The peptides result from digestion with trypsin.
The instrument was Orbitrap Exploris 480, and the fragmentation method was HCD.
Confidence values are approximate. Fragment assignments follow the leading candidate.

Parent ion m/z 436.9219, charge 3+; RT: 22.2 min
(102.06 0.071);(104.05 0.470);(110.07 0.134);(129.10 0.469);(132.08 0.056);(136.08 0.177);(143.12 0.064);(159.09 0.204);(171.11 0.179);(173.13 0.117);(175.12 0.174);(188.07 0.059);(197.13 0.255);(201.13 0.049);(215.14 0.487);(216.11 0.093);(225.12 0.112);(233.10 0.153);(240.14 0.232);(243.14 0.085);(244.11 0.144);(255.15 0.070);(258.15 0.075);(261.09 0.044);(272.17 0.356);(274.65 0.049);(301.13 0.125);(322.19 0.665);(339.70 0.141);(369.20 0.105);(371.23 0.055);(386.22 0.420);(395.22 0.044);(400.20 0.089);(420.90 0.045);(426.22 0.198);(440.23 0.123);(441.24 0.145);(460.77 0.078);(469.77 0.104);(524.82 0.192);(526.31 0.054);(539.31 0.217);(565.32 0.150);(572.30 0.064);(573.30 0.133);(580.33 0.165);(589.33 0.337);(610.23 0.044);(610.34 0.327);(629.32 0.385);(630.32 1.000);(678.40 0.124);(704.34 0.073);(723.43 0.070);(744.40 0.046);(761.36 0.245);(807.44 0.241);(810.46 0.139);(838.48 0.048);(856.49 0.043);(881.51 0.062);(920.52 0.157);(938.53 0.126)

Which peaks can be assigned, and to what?
175.12 (y1 +R); 369.20 (y3 +HG); 426.22 (y4 +G); 539.31 (y5 +I); 610.34 (y6 +A); 723.43 (y7 +I); 810.46 (y8 +S); 881.51 (y9 +A); 938.53 (y10 +G); 469.77 (y10^2); 526.31 (y11^2 +L); 171.11 (b2 +LG); 258.15 (b3 +S); 371.23 (b4 +L); 920.52 (y10-18); 460.77 (y10-18^2); 589.33 (y13-18^2); 240.14 (b3-18); 143.12 (a2); 110.07 (immonium H)

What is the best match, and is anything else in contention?
LGSLGASIAIGHGR (99%)
Likely co-fragmented peptide: MEKIELKDFR, charge 3, m/z 436.91; its peaks: 261.09 (b2); 322.19 (y2); 565.32 (y4); 678.40 (y5); 744.40 (b6); 807.44 (y6)